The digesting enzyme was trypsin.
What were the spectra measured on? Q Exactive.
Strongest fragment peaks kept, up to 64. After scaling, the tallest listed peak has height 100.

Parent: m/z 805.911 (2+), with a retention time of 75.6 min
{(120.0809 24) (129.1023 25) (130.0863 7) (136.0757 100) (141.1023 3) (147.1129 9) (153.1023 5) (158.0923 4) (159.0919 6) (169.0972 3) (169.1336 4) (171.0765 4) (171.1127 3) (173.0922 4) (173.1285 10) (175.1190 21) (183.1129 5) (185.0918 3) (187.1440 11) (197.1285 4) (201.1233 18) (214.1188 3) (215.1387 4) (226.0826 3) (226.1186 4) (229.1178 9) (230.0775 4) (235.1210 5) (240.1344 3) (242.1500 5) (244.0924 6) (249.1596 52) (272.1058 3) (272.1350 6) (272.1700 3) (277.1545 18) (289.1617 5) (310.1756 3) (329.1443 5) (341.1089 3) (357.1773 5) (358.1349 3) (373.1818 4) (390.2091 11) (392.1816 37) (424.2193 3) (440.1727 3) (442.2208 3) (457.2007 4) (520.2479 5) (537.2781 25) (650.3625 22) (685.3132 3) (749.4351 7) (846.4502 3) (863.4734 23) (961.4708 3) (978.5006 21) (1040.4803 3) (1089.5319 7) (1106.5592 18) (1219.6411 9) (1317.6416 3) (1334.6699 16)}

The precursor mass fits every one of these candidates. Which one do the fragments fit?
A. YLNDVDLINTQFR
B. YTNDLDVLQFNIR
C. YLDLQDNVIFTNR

It's C: YLDLQDNVIFTNR. b and y ions matched: 3 for A, 1 for B and 14 for C.

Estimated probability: 0.99
Fragment matches: imm(F) = 120.0809; imm(Y) = 136.0757; y1-NH3 = 158.0923; y1 = 175.1190; internal LD-CO = 201.1233; internal NV = 214.1188; internal LD = 229.1178; internal DN = 230.0775; internal LQ = 242.1500; internal QD = 244.0924; a2 = 249.1596; y2-NH3 = 272.1350; b2 = 277.1545; y2 = 289.1617; internal DNV = 329.1443; internal DLQ = 357.1773; internal QDN = 358.1349; y3-NH3 = 373.1818; y3 = 390.2091; b3 = 392.1816; internal QDNV = 457.2007; y4-NH3 = 520.2479; y4 = 537.2781; y5 = 650.3625; y6 = 749.4351; y7-NH3 = 846.4502; y7 = 863.4734; b8 = 961.4708; y8 = 978.5006; y9-NH3 = 1089.5319; y9 = 1106.5592; y10 = 1219.6411; y11-NH3 = 1317.6416; y11 = 1334.6699